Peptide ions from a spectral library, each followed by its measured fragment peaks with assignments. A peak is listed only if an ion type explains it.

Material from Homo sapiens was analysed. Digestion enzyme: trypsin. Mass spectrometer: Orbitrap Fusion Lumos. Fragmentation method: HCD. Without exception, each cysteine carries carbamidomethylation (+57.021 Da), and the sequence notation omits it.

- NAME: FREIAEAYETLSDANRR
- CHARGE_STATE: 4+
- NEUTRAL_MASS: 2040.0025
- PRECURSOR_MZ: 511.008
# M/Z;I(rel) (%);Ion
258.654;15;y4²⁺
272.124;22;AEA internal
359.684;12;y6²⁺
416.226;36;y7²⁺
433.220;10;b3
466.749;77;y8²⁺
522.266;27;y9-H2O²⁺
531.271;100;y9²⁺
546.304;23;b4
589.346;10;a5
612.802;83;y10²⁺
617.341;35;b5
648.321;43;y11²⁺
701.332;14;y6-NH3
703.837;12;y12-H2O²⁺
712.842;21;y12²⁺
746.384;62;b6
789.426;11;a7
817.420;61;b7
980.482;10;b8
END
Probability correct: 99%